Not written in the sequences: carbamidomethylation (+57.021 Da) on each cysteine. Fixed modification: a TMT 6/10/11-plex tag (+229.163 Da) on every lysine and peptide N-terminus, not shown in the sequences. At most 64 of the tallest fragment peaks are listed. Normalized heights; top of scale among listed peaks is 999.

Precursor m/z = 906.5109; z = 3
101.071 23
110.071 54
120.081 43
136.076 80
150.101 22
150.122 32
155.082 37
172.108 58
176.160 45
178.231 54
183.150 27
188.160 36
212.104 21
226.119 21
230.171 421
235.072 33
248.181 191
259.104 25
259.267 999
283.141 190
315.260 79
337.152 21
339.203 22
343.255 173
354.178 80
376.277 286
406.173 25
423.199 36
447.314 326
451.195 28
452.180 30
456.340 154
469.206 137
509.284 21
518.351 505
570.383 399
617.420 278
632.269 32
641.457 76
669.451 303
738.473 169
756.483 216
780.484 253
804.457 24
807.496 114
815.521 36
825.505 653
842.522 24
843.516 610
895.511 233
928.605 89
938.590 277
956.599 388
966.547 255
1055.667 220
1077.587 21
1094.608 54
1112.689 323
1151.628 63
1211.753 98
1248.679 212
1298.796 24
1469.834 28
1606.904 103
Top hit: IINVSSIVGVSGNPGQAN(+0.98)YVAAK, 99%
PTMs: deamidation on N18
Calculated monoisotopic mass: 2716.5165 Da
Error: -2.1 ppm
Matched intensity: 80%
From protein: 3-oxoacyl-[acyl-carrier-protein] reductase FabG (fabG, P51831)
Order not shown by the fragments: G12-N13
Fragment ions: Imm-Q at 101.07, Imm-Y at 136.08, PG internal at 155.08, NP internal at 212.10, tag ion at 230.17, SGN internal at 259.10, PGQ internal at 283.14, a1 at 315.26, b1 at 343.26, PGQA internal at 354.18, y1 at 376.28, y2 at 447.31, b2 at 456.34, PGQAN(+0.98) internal at 469.21, y3 at 518.35, b3 at 570.38, y4 at 617.42, PGQAN(+0.98)Y internal at 632.27, a4 at 641.46, b4 at 669.45, b5-18 at 738.47, b5 at 756.48, y5 at 780.48, a6 at 815.52, b6-18 at 825.51, b6 at 843.52, y6 at 895.51, a7 at 928.61, b7-18 at 938.59, b7 at 956.60, y7 at 966.55, b8 at 1055.67, y8-17 at 1077.59, y8 at 1094.61, b9 at 1112.69, y9 at 1151.63, b10 at 1211.75, y10 at 1248.68, b11 at 1298.80, b15-17 at 1606.90

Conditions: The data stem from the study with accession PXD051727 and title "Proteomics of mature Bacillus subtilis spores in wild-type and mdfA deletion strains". Derived from Bacillus subtilis PY79. Digested with trypsin. Instrument | Orbitrap Fusion.